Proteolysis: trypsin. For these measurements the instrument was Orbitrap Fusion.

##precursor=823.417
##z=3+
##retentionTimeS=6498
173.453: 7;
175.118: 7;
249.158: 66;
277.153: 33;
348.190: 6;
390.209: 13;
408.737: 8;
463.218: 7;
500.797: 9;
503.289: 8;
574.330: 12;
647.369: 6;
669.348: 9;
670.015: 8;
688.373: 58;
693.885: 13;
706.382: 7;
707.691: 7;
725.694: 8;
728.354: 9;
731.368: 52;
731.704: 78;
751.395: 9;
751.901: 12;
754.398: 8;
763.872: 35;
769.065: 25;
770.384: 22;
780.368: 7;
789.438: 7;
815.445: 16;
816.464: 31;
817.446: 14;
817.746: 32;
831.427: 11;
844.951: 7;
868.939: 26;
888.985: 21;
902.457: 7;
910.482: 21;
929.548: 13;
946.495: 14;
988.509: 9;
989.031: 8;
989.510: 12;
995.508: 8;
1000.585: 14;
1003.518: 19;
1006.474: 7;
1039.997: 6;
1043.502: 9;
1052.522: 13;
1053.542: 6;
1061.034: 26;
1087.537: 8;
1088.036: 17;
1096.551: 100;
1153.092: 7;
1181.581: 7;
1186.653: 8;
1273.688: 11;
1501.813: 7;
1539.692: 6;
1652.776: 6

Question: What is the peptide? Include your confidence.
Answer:
1. YLADNDFKDLSGEALKNAISQR - confident, 99%

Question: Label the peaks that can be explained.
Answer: y20++ 1096.55; y20+++ iso1 731.70; a2 249.16; y6 688.37; y20+++ 731.37; b2 277.15; p-NH3+++ 817.75; y7 816.46; y19++ 1061.03; y21+++ 769.07; y16++ 888.99; y18++ 1003.52; y20-NH3++ 1088.04; y15++ 815.45; y17++ 946.50; y9 1000.59; y8 929.55; y3 390.21; y19-NH3++ 1052.52; y13++ 693.89; y5 574.33; y14++ iso1 751.90; y12 1273.69; y14++ 751.40; y9++ 500.80; y20-H2O++ 1087.54; y11 1186.65; y4 503.29; y7++ 408.74; y21++ 1153.09; b4 463.22; y1 175.12; y19+++ 707.69; y14 1501.81; b3 348.19; b14 1539.69; b15 1652.78